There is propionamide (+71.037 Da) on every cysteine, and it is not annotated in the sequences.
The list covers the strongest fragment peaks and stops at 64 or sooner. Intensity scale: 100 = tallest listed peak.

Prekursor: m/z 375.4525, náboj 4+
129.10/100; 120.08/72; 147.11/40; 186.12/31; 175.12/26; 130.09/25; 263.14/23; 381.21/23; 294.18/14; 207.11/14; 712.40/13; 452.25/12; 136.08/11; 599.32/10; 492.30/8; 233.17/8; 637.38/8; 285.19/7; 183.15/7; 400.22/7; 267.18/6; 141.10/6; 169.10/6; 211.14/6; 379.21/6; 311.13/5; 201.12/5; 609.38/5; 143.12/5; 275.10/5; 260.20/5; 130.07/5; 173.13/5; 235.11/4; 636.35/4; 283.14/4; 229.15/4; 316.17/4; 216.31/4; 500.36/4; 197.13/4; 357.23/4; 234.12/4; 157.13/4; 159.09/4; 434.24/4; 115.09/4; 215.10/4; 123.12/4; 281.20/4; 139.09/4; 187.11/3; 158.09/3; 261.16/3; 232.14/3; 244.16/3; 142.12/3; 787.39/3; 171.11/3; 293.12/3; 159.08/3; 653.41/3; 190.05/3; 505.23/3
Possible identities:
1) GKVDSDGKLFASFK (prob. 99%)
PTMs: none | Molecular formula: C68H107N17O21 | Monoisotopic mass: 1497.7827 Da | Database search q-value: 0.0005 | Neutral mass: 1497.781 Da | Order taken from the database: G1-K2, S5-K8
Labelled peaks:
129.10/100 "y1-18"; 120.08/72 "imm F"; 147.11/40 "y1"; 186.12/31 "b2"; 175.12/26 "unknown"; 130.09/25 "y1-17"; 263.14/23 "b8^3"; 381.21/23 "y3"; 294.18/14 "y2"; 207.11/14 "internal-SF-28"; 712.40/13 "y6"; 452.25/12 "y4"; 136.08/11 "unknown"; 599.32/10 "y5"; 492.30/8 "unknown"; 233.17/8 "internal-LF-28"; 637.38/8 "unknown"; 285.19/7 "b3"; 183.15/7 "unknown"; 400.22/7 "b4"; 267.18/6 "b3-18"; 141.10/6 "unknown"; 169.10/6 "b2-17"; 211.14/6 "unknown"; 379.21/6 "unknown"; 311.13/5 "unknown"; 201.12/5 "unknown"; 609.38/5 "unknown"; 143.12/5 "unknown"; 275.10/5 "unknown"; 260.20/5 "unknown"; 130.07/5 "unknown"; 173.13/5 "unknown"; 235.11/4 "internal-SF"; 636.35/4 "unknown"; 283.14/4 "unknown"; 229.15/4 "unknown"; 316.17/4 "unknown"; 216.31/4 "unknown"; 500.36/4 "unknown"; 197.13/4 "unknown"; 357.23/4 "unknown"; 234.12/4 "unknown"; 157.13/4 "unknown"; 159.09/4 "unknown"; 434.24/4 "y4-18"; 115.09/4 "unknown"; 215.10/4 "internal-VD"; 123.12/4 "unknown"; 281.20/4 "unknown"; 139.09/4 "unknown"; 187.11/3 "internal-VD-28"; 158.09/3 "unknown"; 261.16/3 "internal-LF"; 232.14/3 "unknown"; 244.16/3 "unknown"; 142.12/3 "unknown"; 787.39/3 "b8"; 171.11/3 "unknown"; 293.12/3 "unknown"; 159.08/3 "internal-AS"; 653.41/3 "unknown"; 190.05/3 "unknown"; 505.23/3 "unknown"

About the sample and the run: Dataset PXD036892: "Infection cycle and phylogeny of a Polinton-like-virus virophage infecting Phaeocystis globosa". Experimental condition: method: Q Exactive HF. Proteins were subjected to digestion with trypsin. The experiment used HCD for fragmentation.